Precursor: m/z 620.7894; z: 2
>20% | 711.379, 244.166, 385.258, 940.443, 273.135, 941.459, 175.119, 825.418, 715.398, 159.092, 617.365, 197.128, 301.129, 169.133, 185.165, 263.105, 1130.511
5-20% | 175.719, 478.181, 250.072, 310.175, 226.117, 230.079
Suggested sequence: NWDNPNDPIR
Est. probability: 99%
Modifications: none | Calculated monoisotopic mass: 1239.5632 Da | Intensity explained: 54% | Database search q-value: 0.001 | Protein match: Putative L-lysine 2,3-aminomutase aq_1632 (aq_1632, O67554) | Species: Aquifex aeolicus | Observed mass: 1239.564 Da | Peptide ends: one end was not made by the enzyme | Order taken from the database: N1-W2, P5-D7, P8-I9
Labelled peaks: Imm-W 159.09 | y1 175.12 | a2 273.14 | b2 301.13 | y3 385.26 | y6 711.38 | y7 825.42 | y8 940.44

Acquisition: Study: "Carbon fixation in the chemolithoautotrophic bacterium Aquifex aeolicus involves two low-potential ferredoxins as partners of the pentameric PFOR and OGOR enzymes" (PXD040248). Sample organism: Aquifex aeolicus. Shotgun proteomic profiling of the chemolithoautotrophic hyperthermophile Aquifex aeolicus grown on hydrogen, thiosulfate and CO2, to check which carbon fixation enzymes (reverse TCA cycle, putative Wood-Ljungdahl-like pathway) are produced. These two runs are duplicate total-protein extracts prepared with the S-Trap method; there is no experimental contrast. Experimental condition: strain: VF5; material: cells; medium: SME mineral medium with thiosulfate under H2/CO2; time: late exponential phase; extract: total protein extract (5% SDS), S-Trap digestion. Digest: trypsin. Note that the data were acquired on Q Exactive with HCD fragmentation.